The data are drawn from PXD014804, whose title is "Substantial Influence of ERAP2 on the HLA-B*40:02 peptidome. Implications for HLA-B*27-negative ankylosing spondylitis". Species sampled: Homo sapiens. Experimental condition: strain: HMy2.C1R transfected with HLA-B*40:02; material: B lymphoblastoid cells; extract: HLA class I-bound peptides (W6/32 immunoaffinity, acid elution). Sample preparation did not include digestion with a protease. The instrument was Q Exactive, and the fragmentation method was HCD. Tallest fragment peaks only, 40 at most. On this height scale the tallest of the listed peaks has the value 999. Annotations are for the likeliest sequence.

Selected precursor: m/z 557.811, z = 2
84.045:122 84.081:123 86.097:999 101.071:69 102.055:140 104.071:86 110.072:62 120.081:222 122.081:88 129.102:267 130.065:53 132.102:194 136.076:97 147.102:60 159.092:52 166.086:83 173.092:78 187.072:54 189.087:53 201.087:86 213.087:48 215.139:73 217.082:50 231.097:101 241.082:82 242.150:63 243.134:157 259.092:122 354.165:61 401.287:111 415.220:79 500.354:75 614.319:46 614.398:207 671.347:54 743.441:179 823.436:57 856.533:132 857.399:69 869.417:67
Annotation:
mz,ion
84.05,imm. E-H2O
86.10,imm. L/I
102.06,a1
132.10,y1
215.14,int(EL-CO)
231.10,a2
241.08,b2-H2O
243.13,int(EL)
259.09,b2
354.17,b3-H2O
401.29,y3
500.35,y4
614.40,y5
743.44,y6
Potential peptides:
1. EELENVRIL: 0.99
PTMs: none
Calculated mass: 1113.6030 Da
Explained intensity: 54%
Cleavages seen: 6 of 8
Taxon: Homo sapiens
Order taken from the database: R7-I8